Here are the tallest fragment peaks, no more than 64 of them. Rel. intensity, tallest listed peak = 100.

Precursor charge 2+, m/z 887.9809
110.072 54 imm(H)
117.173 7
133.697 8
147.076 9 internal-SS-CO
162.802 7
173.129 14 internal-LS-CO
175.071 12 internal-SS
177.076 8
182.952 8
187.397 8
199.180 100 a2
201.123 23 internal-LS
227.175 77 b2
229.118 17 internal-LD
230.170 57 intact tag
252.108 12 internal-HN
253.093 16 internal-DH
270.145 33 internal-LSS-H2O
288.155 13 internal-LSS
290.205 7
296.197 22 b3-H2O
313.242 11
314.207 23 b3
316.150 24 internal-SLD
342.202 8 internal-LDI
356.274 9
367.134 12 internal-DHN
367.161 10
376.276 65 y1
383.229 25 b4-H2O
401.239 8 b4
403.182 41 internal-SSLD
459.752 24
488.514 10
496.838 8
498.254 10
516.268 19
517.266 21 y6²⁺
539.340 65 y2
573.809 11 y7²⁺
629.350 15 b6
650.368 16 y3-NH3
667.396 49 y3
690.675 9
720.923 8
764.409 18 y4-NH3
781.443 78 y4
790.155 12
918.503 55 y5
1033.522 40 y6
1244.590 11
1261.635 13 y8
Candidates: {"LLSSLDIDHNQYK[+229.1629]": "99%"}
PTMs: a TMT 6/10/11-plex tag on K13
Formula: C76[13C]4H128N19[15N]O25
Precursor mass error: +0.5 ppm
Bond coverage: 11 of 12

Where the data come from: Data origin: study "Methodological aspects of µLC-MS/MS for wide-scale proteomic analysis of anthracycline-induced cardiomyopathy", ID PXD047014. Sample origin: Oryctolagus cuniculus. The study tests whether microflow LC-MS/MS can replace nanoflow LC-MS/MS for deep TMT-based proteomics, applied to rabbit left ventricular myocardium from severe daunorubicin-induced cardiomyopathy. Three daunorubicin-treated and three saline control rabbits were TMT-labelled, pooled, and analysed after 1D or 2D (high-pH fractionation) separation. Cleaved with trypsin. Fragmentation by HCD; spectra measured on Q Exactive.